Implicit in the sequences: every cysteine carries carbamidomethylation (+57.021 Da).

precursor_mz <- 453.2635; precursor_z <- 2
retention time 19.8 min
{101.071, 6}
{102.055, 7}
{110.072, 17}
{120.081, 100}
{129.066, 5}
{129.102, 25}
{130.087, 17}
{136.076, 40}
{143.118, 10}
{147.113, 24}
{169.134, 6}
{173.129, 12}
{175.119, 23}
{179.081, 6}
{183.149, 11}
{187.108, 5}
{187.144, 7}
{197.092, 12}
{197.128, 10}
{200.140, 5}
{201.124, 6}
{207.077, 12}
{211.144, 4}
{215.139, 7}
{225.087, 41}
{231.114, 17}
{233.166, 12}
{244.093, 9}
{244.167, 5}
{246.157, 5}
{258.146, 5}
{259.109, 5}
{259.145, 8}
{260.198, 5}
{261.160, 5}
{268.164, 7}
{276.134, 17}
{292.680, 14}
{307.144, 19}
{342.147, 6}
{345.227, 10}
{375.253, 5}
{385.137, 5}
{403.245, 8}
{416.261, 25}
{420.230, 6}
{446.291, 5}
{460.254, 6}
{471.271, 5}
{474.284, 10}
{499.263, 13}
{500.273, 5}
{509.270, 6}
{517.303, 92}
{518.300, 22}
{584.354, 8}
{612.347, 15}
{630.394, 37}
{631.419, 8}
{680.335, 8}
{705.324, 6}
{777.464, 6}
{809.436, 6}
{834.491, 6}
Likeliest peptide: AGFLTAVAR
Confidence: firm
Alternatives: nothing close
Mods: none | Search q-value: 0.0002 | Protein match: Aconitate hydratase B (VC_0604, Q9KUB8) | Location: 65-73 | Species: Vibrio cholerae | Neutral mass: 904.512 Da | Order not fixed by the main ion series: none
Peak assignments:
ion	m/z
y1	175.119
y2	246.157
y3	345.227
y4	416.261
y5	517.303
y6	630.394
y7	777.464
y8	834.491
b2	129.066
b3	276.134
a2	101.071
imm F	120.081

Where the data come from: Species: Vibrio cholerae O1 biovar El Tor str. N16961. The proteins were cleaved with trypsin. Instrument = Orbitrap Fusion Lumos.